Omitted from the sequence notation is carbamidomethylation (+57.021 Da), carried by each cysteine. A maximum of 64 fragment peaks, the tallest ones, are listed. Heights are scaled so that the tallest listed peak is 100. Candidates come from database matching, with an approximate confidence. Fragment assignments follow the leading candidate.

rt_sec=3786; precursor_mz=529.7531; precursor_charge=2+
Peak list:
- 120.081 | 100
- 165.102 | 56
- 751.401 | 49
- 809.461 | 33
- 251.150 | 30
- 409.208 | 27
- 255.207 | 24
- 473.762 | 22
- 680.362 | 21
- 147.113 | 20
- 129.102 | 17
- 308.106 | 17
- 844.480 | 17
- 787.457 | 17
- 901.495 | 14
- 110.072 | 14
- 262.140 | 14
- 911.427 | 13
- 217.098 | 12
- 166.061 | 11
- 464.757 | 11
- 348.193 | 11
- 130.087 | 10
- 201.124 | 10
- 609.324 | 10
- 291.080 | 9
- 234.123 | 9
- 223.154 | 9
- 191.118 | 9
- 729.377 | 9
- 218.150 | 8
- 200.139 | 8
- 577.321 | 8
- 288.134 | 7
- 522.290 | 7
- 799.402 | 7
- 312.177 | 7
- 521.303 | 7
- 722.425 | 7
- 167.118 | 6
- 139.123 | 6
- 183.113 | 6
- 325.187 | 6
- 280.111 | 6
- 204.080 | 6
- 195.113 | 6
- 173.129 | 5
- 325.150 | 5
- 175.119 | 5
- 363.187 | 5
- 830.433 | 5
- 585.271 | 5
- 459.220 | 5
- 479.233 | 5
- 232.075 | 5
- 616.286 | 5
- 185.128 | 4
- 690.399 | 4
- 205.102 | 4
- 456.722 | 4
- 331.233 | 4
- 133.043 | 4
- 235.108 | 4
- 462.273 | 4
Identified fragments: y1 +K = 147.113, y2 +D = 262.140, y3 +F = 409.208, y4 +I = 522.290, y5 +S = 609.324, y6 +A = 680.362, y7 +A = 751.401, y8 +C = 911.427, b2 +FC = 308.106, y1-H2O = 129.102, y1-NH3 = 130.087, a2 = 280.111, internal-SIF = 348.193, immonium F = 120.081, immonium C(cam) = 133.043
Proposed peptides:
1. FCAASIFDK: almost certain, 99%
Modifications: only the fixed ones | Molecular formula: C48H71N11O14S | Monoisotopic mass: 1057.4903 Da | Precursor error: +1.3 ppm | Share of listed intensity explained: 40% | Bond coverage: 8 of 8 | Neutral mass: 1057.492 Da | Residues the ladder does not order: none
Likely co-fragmented peptide: LHSFLMIAK (2+, m/z 530.30): y2 = 218.150, b2 = 251.150, y3 = 331.233, y4 = 462.273, y6 = 722.425, b6 = 729.377, y7 = 809.461

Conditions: This one is from Drosophila melanogaster. Recorded for this sample: strain: w1118; material: sperm from seminal vesicles; time: 7 days old; medium: cornmeal medium. Digestion enzyme: trypsin. Recorded on Q Exactive.